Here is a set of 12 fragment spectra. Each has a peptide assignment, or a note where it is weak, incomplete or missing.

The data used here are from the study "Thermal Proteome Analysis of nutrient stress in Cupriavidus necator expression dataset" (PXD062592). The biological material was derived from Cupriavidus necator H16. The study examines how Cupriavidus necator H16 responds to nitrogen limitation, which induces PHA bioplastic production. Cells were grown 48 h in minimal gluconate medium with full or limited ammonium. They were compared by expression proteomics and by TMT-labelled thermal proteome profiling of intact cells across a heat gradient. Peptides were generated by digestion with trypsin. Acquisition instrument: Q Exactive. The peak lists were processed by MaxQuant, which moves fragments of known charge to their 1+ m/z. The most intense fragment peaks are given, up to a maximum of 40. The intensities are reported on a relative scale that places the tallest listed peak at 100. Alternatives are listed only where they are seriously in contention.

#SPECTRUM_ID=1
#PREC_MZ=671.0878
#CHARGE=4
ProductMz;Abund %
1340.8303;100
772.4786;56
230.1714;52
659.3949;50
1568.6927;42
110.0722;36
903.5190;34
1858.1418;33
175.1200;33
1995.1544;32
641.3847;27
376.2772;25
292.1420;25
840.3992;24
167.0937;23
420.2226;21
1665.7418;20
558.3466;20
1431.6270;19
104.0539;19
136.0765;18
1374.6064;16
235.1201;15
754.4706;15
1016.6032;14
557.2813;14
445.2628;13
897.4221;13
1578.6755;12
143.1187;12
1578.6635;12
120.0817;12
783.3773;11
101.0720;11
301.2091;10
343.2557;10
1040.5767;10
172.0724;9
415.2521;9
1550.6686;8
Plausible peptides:
1. [+229.1629]-ASGLTLMLPH[+57.0215]GYEGQGPEHSSAR, 0.35
Peaks accounted for:
  101.0720 Q immonium
  104.0539 M immonium
  110.0722 H immonium
  136.0765 Y immonium
  175.1200 y1
  230.1714 tag ion
  292.1420 int(PH[+57.0215])
  301.2091 b1
  420.2226 y4
  445.2628 b3
  557.2813 y5
  558.3466 b4
  641.3847 b5-H2O
  659.3949 b5
  754.4706 b6-H2O
  772.4786 b6
  783.3773 y7
  840.3992 y8
  903.5190 b7
  1016.6032 b8
  1374.6064 y13
  1550.6686 y14-H2O
  1568.6927 y14
  1665.7418 y15

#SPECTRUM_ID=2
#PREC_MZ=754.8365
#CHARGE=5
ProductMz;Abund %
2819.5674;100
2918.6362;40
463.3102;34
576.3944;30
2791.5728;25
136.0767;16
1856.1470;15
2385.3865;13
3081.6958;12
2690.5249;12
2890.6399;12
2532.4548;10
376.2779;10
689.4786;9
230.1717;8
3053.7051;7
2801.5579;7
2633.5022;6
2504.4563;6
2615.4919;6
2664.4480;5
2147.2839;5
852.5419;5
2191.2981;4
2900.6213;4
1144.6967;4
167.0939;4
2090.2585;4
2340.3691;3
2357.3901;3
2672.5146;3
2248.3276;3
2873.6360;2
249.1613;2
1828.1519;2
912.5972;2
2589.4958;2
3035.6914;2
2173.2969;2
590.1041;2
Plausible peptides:
1. [+229.1629]-GQVLC[+57.0215]K[+229.1629]PGSIK[+229.1629]PHTH[+57.0215]FTGEVYILSK[+229.1629], 0.45
2. [+229.1629]-GQVLC[+57.0215]K[+229.1629]PGSIK[+229.1629]PH[+57.0215]THFTGEVYILSK[+229.1629], 0.25
These differ only in where the modification sits.
Peaks accounted for for the leading candidate:
  136.0767 Y immonium
  230.1717 tag ion
  376.2779 y1
  463.3102 y2
  576.3944 y3
  689.4786 y4
  852.5419 y5
  1144.6967 b6
  1828.1519 a11
  1856.1470 b11
  2090.2585 b13
  2173.2969 b14-H2O
  2191.2981 b14
  2357.3901 a15
  2385.3865 b15
  2504.4563 a16
  2532.4548 b16
  2615.4919 b17-H2O
  2633.5022 b17
  2672.5146 b18-H2O
  2690.5249 b18
  2791.5728 a19
  2801.5579 b19-H2O
  2819.5674 b19
  2890.6399 a20
  2900.6213 b20-H2O
  2918.6362 b20
  3053.7051 a21
  3081.6958 b21

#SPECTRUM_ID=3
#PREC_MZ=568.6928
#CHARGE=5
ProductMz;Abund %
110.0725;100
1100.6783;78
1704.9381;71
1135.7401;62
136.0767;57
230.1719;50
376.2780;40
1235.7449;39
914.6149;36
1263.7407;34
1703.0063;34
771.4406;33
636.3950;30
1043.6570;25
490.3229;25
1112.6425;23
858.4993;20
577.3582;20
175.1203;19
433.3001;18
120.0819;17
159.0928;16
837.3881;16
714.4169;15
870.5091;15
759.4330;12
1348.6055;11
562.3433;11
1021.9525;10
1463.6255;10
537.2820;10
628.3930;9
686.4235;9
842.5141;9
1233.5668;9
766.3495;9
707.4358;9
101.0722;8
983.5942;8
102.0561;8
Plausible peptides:
1. [+229.1629]-VLK[+229.1629]DEGYIDDYAVQEDGGK[+229.1629] with a potassium ion in place of a proton (+37.956 Da) (unlocalised), 0.90
Protein's organism: Cupriavidus necator
Peaks accounted for:
  101.0722 Q immonium
  102.0561 E immonium
  136.0767 Y immonium
  230.1719 tag ion
  376.2780 y1
  433.3001 y2
  490.3229 y3
  914.6149 b4
  1043.6570 b5
  1100.6783 b6
  1235.7449 a7
  1263.7407 b7
  1348.6055 y10
  1463.6255 y11

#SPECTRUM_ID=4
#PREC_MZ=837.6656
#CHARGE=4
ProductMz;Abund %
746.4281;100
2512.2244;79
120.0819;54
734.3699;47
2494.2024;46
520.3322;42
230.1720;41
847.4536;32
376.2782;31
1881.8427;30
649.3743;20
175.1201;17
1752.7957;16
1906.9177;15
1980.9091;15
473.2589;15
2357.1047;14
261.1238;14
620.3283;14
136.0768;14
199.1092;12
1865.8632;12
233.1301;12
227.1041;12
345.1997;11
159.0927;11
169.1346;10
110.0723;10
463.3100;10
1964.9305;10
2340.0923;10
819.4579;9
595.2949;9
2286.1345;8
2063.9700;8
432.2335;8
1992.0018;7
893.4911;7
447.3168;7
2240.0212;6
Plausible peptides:
1. [+229.1629]-DQFNLPVADDQLEEVPYITFPEGSK[+229.1629] with a calcium ion in place of two protons (+37.947 Da); the site is not settled, 0.60
2. [+229.1629]-DQFNIPVADDQLEEVPYITFPEGSK[+229.1629] plus a calcium ion in place of two protons (+37.947 Da), site not determined, 0.30
Leucine and isoleucine cannot be told apart here.
Peaks accounted for for the leading candidate:
  120.0819 F immonium
  136.0768 Y immonium
  199.1092 int(PE-CO)
  227.1041 int(PE)
  230.1720 tag ion
  233.1301 int(PY-CO)
  261.1238 int(PY)
  345.1997 b1
  376.2782 y1
  463.3100 y2
  473.2589 b2
  520.3322 y3
  620.3283 b3
  649.3743 y4
  734.3699 b4
  746.4281 y5
  819.4579 a5
  847.4536 b5
  893.4911 y6
  1752.7957 b13
  1881.8427 b14
  1980.9091 b15

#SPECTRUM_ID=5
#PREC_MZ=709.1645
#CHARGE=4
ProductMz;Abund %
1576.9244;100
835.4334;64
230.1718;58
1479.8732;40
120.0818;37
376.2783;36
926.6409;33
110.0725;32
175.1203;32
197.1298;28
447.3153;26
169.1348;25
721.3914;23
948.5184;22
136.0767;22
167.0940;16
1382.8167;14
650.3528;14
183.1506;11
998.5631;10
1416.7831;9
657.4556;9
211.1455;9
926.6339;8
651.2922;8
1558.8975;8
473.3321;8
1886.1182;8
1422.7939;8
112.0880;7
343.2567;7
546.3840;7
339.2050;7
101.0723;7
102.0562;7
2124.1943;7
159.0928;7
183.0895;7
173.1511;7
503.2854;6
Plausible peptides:
1. [+229.1629]-WSFANLPVIPPH[+57.0215]FDLRPIAK[+229.1629], 0.70
Peaks accounted for:
  110.0725 H immonium
  112.0880 R-NH3 immonium
  120.0818 F immonium
  159.0928 W immonium
  169.1348 int(PV-CO)
  183.1506 int(LP-CO)
  197.1298 int(PV)
  211.1455 int(LP)
  230.1718 tag ion
  376.2783 y1
  447.3153 y2
  503.2854 b2
  650.3528 b3
  651.2922 int(PPH[+57.0215]FD)
  657.4556 y4
  721.3914 b4
  835.4334 b5
  926.6339 y6
  948.5184 b6
  1382.8167 y9
  1479.8732 y10
  1576.9244 y11
  1886.1182 y14

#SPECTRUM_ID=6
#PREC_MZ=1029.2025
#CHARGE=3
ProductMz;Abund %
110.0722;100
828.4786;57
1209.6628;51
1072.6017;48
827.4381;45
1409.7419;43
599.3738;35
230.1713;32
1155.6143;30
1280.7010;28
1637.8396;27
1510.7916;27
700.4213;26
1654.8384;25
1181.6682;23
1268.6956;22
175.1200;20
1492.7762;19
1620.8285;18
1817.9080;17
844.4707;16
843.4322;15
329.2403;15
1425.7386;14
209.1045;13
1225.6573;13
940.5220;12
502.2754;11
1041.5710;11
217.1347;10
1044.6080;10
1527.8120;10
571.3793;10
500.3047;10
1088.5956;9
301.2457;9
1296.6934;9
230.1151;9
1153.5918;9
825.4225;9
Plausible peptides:
1. [+229.1629]-VNGVTQPFH[+15.9949]AETQYINTIPVEQQAR, 0.40
2. [+229.1629]-VNGVTQP[+15.9949]FHAETQYINTIPVEQQAR, 0.20
These differ only in where the modification sits.
Peaks accounted for for the leading candidate:
  110.0722 H immonium
  175.1200 y1
  230.1151 int(TQ)
  230.1713 tag ion
  301.2457 a1
  329.2403 b1
  500.3047 b3
  502.2754 y4
  571.3793 a4
  599.3738 b4
  700.4213 b5
  827.4381 y7
  828.4786 b6
  940.5220 y8
  1041.5710 y9
  1044.6080 a8
  1072.6017 b8
  1155.6143 y10
  1225.6573 b9
  1268.6956 y11
  1296.6934 b10
  1425.7386 b11
  1654.8384 b13
  1817.9080 b14

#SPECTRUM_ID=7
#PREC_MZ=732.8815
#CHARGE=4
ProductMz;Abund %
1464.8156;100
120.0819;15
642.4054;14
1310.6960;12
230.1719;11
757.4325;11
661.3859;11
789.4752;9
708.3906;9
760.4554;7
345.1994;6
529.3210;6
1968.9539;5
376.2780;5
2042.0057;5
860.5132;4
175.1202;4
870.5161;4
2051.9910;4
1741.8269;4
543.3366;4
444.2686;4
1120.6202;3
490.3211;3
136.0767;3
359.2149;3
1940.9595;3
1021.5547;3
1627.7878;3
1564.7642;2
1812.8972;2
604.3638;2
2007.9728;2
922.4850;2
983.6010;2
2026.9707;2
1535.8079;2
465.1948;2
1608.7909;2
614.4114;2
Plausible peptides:
1. [+229.1629]-EIGLFATSLDTPDNVQTVVGNNK[+229.1629], carrying a calcium ion in place of two protons (+37.947 Da) at an undetermined site, 0.90
Protein's organism: Cupriavidus necator
Peaks accounted for:
  120.0819 F immonium
  230.1719 tag ion
  359.2149 b1
  376.2780 y1
  490.3211 y2
  529.3210 b3
  604.3638 y3
  614.4114 a4
  642.4054 b4
  661.3859 y4
  760.4554 y5
  789.4752 b5
  860.5132 b6
  1627.7878 b13
  1741.8269 b14
  1940.9595 a16
  1968.9539 b16
  2051.9910 b17-H2O

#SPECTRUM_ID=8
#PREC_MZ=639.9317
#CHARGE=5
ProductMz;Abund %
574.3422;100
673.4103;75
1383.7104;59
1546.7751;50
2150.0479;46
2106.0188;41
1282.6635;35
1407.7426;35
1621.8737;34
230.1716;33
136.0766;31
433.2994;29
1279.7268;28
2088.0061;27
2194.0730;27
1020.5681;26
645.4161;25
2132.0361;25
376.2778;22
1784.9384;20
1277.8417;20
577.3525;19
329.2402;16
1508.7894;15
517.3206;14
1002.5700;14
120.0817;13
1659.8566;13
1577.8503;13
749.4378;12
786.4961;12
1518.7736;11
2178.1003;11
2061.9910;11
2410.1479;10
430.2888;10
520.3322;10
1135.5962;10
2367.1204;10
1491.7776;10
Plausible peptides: none found

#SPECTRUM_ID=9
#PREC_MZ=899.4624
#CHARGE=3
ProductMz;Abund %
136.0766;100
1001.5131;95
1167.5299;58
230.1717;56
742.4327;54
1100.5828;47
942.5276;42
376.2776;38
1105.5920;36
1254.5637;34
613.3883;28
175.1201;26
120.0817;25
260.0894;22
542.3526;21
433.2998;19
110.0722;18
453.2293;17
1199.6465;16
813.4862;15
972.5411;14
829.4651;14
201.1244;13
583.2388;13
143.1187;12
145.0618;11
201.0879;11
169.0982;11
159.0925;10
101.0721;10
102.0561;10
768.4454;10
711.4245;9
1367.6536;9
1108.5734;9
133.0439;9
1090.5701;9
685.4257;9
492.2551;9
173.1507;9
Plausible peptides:
1. [+229.1629]-AAGLAESGDVVLLSP[+15.9949]AC[+57.0215]ASLDMFR at M+1, 0.80
2. [+229.1629]-AAGLAESGDVVLLSPAC[+57.0215]ASLDM[+15.9949]FR at M+1, 0.05
These differ only in where the modification sits.
Protein's organism: Cupriavidus necator
Peaks accounted for for the leading candidate:
  102.0561 E immonium
  120.0817 F immonium
  133.0439 C(cam) immonium
  175.1201 y1
  230.1717 tag ion
  260.0894 int(SGD)
  453.2293 y3
  542.3526 b4
  613.3883 b5
  742.4327 b6
  829.4651 b7
  1001.5131 b9
  1100.5828 b10
  1199.6465 b11

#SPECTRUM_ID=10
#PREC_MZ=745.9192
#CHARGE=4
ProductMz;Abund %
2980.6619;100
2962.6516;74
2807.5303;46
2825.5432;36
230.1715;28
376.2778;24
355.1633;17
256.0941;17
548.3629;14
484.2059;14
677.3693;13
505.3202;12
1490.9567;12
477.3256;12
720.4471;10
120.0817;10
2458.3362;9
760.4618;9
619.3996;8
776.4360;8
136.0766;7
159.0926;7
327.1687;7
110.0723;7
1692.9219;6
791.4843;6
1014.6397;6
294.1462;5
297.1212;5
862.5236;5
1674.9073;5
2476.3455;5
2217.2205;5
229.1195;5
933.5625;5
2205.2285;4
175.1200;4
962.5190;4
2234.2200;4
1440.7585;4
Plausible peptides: no confident match

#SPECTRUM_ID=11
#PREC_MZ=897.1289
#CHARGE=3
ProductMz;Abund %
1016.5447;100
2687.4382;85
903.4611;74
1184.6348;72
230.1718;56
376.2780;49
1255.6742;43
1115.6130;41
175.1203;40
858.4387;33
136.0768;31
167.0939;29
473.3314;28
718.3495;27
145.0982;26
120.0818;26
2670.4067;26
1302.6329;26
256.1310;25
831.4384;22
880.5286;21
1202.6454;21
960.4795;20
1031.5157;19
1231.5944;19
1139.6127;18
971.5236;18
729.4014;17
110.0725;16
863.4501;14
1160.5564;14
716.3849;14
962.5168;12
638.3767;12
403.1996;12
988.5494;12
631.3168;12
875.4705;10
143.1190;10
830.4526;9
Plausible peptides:
1. [+229.1629]-QASGEQWASGALWLDTRIGAGER at M+1, 0.60
Peaks accounted for:
  175.1203 y1
  230.1718 tag ion
  729.4014 y13²⁺
  1231.5944 b10
  1255.6742 y11-H2O
  1302.6329 b11

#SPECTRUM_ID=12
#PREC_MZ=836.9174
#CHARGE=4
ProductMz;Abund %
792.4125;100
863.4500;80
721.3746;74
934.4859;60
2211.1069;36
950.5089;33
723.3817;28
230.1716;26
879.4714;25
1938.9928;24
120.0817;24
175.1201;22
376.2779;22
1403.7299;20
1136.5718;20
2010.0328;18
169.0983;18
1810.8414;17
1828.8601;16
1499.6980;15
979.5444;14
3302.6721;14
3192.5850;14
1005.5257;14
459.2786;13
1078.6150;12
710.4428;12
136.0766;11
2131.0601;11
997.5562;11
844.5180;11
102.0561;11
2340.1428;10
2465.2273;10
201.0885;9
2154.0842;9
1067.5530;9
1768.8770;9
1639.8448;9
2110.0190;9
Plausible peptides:
1. [+229.1629]-GTAFDAAAAEGGSAAVETLPAVADAGVSQFVSR plus a sodium ion in place of a proton (+21.982 Da), site not determined, 0.90
Protein's organism: Cupriavidus necator
Peaks accounted for:
  102.0561 E immonium
  120.0817 F immonium
  169.0983 int(PA)
  175.1201 y1
  201.0885 int(AE)
  230.1716 tag ion
  459.2786 b3
  721.3746 b5
  723.3817 y6
  792.4125 b6
  863.4500 b7
  879.4714 y8
  934.4859 b8
  950.5089 y9
  1005.5257 b9
  1136.5718 y11
  1403.7299 y14
  1768.8770 y17
  1810.8414 b18-H2O
  1828.8601 b18
  1938.9928 y19
  2010.0328 y20
  2110.0190 b21
  2154.0842 y22
  2211.1069 y23
  2340.1428 y24